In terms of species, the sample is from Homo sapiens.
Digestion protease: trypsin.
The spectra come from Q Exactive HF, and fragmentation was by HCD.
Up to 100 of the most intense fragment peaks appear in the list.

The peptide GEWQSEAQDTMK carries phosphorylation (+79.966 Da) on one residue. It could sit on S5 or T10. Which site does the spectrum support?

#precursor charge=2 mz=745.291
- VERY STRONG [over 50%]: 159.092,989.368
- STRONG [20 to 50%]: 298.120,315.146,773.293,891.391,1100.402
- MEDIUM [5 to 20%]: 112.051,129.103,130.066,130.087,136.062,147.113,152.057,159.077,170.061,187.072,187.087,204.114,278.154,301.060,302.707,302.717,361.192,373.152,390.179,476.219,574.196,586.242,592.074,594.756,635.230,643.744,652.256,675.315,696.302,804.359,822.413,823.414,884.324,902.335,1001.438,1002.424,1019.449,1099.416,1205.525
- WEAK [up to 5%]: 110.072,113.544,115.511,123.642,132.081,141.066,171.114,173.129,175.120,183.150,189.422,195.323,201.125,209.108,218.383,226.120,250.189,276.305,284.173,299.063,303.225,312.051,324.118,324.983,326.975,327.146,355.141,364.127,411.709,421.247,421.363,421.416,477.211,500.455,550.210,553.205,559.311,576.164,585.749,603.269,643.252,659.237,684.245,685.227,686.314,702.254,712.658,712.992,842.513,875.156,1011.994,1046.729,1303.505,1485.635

When tested against y4 at 574.196, y6 at 773.293 and y7 at 902.335, the placement at T10 holds and the placement at S5 does not. The site is T10, that is, GEWQSEAQDT[Phospho]MK.

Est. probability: 0.99
Peak annotations: y1-H2O 129.103 | y1-NH3 130.087 | y1 147.113 | a2 159.077 | immonium W 159.092 | b2 187.072 | y2 278.154 | internal-WQ 315.146 | b3-H2O 355.141 | y3-H3PO4 361.192 | b3 373.152 | y4-H3PO4 476.219 | y9-H2O^2+ 550.210 | y4 574.196 | y10-H3PO4^2+ 603.269 | y10-H2O^2+ 643.252 | y10-NH3^2+ 643.744 | y10^2+ 652.256 | y6-H3PO4 675.315 | y5-H2O 684.245 | y5-NH3 685.227 | parent-H3PO4^2+ 696.302 | y5 702.254 | y6 773.293 | y7-H3PO4 804.359 | y7-H2O 884.324 | y8-H3PO4 891.391 | y7 902.335 | y8 989.368 | y9-H3PO4 1019.449 | y9-H2O 1099.416 | y9-NH3 1100.402 | y10-H3PO4 1205.525 | y10 1303.505